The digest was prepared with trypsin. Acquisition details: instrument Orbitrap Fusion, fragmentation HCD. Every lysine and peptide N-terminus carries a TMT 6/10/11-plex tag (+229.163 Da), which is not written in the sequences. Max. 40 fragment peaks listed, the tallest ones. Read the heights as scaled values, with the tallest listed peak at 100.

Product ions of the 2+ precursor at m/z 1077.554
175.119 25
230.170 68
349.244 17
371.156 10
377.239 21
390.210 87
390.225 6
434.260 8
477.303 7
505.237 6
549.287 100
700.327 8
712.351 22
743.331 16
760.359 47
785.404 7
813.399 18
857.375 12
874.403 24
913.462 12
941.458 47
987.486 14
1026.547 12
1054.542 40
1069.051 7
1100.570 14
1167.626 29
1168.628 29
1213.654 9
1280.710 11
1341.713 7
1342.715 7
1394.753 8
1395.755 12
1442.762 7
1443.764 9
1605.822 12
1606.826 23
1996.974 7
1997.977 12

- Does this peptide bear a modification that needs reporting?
  None to report.

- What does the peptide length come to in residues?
  Its length is 17 residues.

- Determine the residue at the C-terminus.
  That is arginine (R).

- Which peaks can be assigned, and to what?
  175.119 -> y1; 390.210 -> y3; 505.237 -> y4; 760.359 -> y7; 874.403 -> y8; 987.486 -> y9; 1100.570 -> y10; 1213.654 -> y11; 1341.713 -> y12; 1442.762 -> y13; 1605.822 -> y14; 377.239 -> b1; 434.260 -> b2; 549.287 -> b3; 712.351 -> b4; 813.399 -> b5; 941.458 -> b6; 1054.542 -> b7; 1167.626 -> b8; 1280.710 -> b9; 1394.753 -> b10; 743.331 -> y7-NH3; 857.375 -> y8-NH3; 349.244 -> a1; 785.404 -> a5; 913.462 -> a6; 1026.547 -> a7; 1069.051 -> prec-NH3^2+; 371.156 -> int. PGTD; 230.170 -> whole tag; 1168.628 -> b8 isotope; 1342.715 -> y12 isotope; 1395.755 -> b10 isotope; 1443.764 -> y13 isotope; 1606.826 -> y14 isotope

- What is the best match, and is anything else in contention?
  FGDYTQLLINPGTDSQR [99%]

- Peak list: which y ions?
  y1, y3, y4, y7, y8, y9, y10, y11, y12, y13 and y14.